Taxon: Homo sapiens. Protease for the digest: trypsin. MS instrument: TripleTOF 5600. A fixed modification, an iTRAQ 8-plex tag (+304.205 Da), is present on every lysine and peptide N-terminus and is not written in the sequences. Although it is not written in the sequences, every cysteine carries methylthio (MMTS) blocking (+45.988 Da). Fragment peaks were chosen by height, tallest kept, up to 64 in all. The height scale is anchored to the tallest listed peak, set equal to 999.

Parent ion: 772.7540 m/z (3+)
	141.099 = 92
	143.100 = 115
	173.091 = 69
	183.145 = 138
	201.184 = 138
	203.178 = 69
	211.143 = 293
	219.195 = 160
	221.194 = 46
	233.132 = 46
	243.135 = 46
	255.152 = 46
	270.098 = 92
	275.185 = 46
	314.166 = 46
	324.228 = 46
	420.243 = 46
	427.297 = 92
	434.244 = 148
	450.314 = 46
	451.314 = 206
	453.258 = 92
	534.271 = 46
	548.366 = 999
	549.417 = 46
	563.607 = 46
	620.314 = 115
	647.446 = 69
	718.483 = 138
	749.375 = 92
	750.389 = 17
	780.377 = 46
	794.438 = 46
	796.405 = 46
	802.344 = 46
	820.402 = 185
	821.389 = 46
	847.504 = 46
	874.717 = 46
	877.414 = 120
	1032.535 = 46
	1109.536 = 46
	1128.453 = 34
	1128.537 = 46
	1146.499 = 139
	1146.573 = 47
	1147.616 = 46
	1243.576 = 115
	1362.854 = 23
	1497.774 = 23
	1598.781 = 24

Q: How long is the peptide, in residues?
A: Residue count: 17.

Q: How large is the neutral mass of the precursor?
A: First m/z − 1.00728, then × 3: 2315.240 Da.

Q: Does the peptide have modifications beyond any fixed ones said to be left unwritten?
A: No modification to report.

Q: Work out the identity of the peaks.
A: 451.314: y1; 548.366: y2; 647.446: y3; 324.228: y3^2+; 718.483: y4; 847.504: y5; 620.314: b3; 749.375: b4; 820.402: b5; 877.414: b6; 1146.499: b9; 1243.576: b10; 1598.781: b13; 211.143: PL internal; 243.135: LE internal

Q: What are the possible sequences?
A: EGEEAGPGDPLLEAVPK
Estimated probability: 0.99
Could also be: -